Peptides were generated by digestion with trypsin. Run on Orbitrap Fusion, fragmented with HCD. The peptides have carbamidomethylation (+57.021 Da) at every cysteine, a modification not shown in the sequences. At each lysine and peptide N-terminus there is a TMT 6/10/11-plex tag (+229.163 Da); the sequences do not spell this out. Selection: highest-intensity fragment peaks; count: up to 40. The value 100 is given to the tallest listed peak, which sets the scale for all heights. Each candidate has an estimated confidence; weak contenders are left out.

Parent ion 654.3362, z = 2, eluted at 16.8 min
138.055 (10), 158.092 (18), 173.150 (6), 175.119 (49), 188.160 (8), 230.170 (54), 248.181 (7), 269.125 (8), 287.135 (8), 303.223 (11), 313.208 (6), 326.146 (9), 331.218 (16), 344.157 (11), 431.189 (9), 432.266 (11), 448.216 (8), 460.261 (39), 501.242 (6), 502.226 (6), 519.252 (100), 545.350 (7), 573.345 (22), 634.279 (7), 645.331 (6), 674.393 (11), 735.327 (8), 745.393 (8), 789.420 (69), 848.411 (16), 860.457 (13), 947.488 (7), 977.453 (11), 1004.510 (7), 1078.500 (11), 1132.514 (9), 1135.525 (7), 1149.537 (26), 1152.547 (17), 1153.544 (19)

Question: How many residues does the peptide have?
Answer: 10 residues.

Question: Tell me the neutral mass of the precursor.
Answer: (m/z − 1.00728) × 2 = 1306.658 Da.

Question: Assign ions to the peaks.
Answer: y5 at 519.252, b5 at 789.420, intact tag at 230.170, y1 at 175.119, b2 at 460.261, b3 at 573.345, y1-NH3 at 158.092, y8 at 848.411, b1 at 331.218, b6 at 860.457, y9 at 977.453, a2 at 432.266, y3-NH3 at 344.157, b4 at 674.393, a1 at 303.223, y4-NH3 at 431.189, y4 at 448.216, y7 at 735.327, y2-NH3 at 287.135, y6 at 634.279, b7 at 947.488, b8 at 1004.510, a3 at 545.350, parent-H2O++ at 645.331, y5-H2O at 501.242, y5-NH3 at 502.226

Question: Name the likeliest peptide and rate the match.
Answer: TELTDASGER - 99%

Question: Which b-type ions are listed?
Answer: b1, b2, b3, b4, b5, b6, b7 and b8.

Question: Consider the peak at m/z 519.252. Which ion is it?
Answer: m/z 519.252: y5, the last 5 residues (ASGER), charge 1+.